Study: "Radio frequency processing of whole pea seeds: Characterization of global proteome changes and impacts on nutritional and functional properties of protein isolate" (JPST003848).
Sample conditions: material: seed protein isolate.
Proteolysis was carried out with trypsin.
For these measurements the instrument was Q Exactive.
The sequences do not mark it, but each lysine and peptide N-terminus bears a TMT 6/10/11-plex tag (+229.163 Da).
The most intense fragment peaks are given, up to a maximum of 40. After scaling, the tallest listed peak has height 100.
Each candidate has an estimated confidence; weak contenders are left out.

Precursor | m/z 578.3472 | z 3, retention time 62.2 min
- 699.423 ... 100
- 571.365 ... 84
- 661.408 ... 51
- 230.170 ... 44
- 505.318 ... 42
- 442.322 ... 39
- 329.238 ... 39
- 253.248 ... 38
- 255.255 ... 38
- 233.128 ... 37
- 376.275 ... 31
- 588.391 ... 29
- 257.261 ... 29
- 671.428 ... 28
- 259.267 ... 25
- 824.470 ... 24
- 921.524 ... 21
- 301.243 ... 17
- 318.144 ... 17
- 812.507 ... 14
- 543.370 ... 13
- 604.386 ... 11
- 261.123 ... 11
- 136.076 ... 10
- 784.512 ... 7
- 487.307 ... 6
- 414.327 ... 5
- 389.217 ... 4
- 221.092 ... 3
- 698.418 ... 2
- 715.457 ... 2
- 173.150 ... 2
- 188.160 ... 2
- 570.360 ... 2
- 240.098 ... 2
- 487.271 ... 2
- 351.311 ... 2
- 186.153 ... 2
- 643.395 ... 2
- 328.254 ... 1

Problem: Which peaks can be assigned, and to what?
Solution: y1 +K = 376.275 | y2 +E = 505.318 | y3 +V = 604.386 | y4 +G = 661.408 | y5 +Y = 824.470 | y6 +P = 921.524 | b1 +V = 329.238 | b2 +L = 442.322 | b3 +E = 571.365 | b4 +Q = 699.423 | b5 +I = 812.507 | y2-H2O = 487.307 | y4-H2O = 643.395 | a1 = 301.243 | a2 = 414.327 | a3 = 543.370 | a4 = 671.428 | a5 = 784.512 | int. YG = 221.092 | int. PY-CO = 233.128 | int. PY = 261.123 | int. PYG = 318.144 | imm(Y) = 136.076 | tag ion = 230.170

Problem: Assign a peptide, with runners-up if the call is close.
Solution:
1. VLEQIPYGVEK (prob. 99%)

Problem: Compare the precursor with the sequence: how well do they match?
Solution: m/z (calc) = 578.3465; error = +1.2 ppm.

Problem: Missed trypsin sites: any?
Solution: No, none.

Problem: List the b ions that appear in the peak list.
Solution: b1, b2, b3, b4 and b5.

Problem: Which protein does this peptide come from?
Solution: 22.7 kDa class IV heat shock protein (HSP22.7, P19244, Pisum sativum), residues 55 to 65; number of other genes with the same peptide: 1.